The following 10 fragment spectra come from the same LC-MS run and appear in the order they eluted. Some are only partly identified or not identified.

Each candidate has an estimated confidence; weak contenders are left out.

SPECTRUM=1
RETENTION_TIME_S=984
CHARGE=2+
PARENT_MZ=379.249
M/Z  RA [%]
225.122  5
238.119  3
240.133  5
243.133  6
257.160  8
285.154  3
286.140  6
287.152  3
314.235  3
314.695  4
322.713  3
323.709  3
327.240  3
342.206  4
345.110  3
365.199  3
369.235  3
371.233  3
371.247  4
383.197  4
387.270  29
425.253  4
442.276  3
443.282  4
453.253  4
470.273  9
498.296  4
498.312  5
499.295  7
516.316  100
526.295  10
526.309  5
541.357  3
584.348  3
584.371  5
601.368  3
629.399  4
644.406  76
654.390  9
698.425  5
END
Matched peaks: nothing assigned
Likeliest peptide: unassigned
Precursor neutral mass: 756.483 Da

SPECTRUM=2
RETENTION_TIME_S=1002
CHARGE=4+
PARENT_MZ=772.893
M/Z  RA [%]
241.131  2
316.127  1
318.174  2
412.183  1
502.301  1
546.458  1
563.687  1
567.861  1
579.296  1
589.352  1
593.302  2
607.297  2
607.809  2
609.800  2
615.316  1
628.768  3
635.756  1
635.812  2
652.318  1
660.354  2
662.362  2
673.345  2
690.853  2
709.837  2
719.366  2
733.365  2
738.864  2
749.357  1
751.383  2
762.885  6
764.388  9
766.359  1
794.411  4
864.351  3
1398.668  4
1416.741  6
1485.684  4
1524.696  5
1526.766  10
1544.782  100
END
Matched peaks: nothing assigned
Likeliest peptide: unidentified
Precursor neutral mass: 3087.543 Da

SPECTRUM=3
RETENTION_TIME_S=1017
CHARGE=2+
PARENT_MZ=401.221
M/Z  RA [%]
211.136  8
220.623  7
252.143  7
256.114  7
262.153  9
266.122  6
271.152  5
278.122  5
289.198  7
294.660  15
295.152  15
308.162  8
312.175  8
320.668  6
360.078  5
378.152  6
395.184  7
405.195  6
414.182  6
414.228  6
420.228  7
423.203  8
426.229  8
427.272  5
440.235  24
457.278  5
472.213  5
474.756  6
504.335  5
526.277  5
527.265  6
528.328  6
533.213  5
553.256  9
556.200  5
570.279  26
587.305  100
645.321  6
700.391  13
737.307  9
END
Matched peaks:
* 294.660 = y6++
* 645.321 = y7 +G
* 271.152 = b3 +RGG
Likeliest peptide: RGGEGGLR (prob. 0.55)
Precursor neutral mass: 800.427 Da

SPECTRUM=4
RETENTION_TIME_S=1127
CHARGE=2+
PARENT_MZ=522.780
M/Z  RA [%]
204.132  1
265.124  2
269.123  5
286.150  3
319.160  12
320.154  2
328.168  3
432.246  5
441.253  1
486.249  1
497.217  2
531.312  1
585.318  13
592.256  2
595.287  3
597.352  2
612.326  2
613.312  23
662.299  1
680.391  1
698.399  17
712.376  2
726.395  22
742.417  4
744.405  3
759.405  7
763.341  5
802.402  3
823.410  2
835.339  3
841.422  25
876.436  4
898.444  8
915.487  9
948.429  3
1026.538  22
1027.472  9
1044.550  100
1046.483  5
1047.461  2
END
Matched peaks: nothing assigned
Likeliest peptide: unidentified
Precursor neutral mass: 1043.545 Da

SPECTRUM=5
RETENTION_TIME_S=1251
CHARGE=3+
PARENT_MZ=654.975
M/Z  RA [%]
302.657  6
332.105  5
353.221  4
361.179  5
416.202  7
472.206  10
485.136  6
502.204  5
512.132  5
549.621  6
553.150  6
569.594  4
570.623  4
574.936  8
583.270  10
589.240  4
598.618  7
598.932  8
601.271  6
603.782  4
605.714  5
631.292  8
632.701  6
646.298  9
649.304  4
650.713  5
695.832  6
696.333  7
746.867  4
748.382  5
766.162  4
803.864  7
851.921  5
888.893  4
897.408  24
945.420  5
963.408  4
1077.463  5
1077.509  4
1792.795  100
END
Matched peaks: nothing assigned
Likeliest peptide: none found
Precursor neutral mass: 1961.903 Da

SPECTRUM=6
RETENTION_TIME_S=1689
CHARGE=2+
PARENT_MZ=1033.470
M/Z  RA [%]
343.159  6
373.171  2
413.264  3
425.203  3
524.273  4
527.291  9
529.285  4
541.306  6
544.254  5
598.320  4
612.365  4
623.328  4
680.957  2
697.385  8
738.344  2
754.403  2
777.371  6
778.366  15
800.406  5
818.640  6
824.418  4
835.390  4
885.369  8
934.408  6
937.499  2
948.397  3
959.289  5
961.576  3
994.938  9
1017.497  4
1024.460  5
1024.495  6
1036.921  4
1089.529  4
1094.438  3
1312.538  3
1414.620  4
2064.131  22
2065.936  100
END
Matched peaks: nothing assigned
Likeliest peptide: unassigned
Precursor neutral mass: 2064.925 Da

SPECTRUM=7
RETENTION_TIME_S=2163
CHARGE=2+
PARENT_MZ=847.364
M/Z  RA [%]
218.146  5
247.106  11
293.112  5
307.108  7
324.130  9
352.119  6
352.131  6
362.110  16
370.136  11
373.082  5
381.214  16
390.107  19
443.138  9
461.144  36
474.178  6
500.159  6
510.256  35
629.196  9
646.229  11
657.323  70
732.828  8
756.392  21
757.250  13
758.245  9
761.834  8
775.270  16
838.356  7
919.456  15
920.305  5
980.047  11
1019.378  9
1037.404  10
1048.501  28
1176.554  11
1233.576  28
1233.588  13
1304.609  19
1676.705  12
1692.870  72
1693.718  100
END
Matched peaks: nothing assigned
Likeliest peptide: none found
Precursor neutral mass: 1692.713 Da

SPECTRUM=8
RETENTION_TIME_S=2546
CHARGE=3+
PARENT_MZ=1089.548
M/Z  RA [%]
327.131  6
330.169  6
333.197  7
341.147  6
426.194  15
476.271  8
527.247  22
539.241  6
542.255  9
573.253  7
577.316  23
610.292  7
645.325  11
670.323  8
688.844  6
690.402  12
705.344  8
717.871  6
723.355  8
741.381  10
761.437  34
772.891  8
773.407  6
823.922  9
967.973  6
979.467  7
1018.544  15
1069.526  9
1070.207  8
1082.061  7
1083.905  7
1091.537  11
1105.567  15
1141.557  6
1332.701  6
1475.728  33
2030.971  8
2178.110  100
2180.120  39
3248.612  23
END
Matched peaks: nothing assigned
Likeliest peptide: not identified
Precursor neutral mass: 3265.622 Da

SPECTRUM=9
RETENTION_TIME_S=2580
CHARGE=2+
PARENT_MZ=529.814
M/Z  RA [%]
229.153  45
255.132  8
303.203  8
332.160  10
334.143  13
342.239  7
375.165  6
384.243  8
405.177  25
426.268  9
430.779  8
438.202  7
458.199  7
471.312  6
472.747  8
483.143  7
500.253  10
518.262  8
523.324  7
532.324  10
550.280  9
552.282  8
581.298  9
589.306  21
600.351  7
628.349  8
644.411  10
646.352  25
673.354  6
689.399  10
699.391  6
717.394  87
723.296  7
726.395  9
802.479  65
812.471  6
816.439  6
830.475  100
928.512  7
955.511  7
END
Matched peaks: nothing assigned
Likeliest peptide: no reliable match
Precursor neutral mass: 1057.613 Da

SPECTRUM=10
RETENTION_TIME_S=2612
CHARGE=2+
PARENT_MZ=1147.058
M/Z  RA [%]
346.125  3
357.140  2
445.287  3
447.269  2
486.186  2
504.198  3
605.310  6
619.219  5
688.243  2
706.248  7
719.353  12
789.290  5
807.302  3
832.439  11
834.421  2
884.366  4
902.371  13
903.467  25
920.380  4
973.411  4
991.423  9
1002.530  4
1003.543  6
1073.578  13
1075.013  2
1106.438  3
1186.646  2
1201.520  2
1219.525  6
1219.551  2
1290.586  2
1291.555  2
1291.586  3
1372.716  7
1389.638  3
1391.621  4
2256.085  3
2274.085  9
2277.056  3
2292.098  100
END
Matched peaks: nothing assigned
Likeliest peptide: no peptide assigned
Precursor neutral mass: 2292.101 Da
Several fragments fit a peptide of similar m/z: SGETEDSTIADLAVALNC(+57.02)GQIK/2 at m/z 1146.55, with b5 504.198, y5 605.310, b6 619.219, b7 706.248, y6 719.353, b8 807.302, y7 832.439, y8 903.467, b9 920.380, b10 991.423, y10 1073.578, b12 1219.525, b14 1389.638

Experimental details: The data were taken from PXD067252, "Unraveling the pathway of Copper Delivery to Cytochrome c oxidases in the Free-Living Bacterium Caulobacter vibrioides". This sample is of Caulobacter vibrioides NA1000 origin. Conditions of this sample: strain: NA1000; material: whole cells. Peptides were generated by digestion with trypsin. The measurements were made on timsTOF Pro.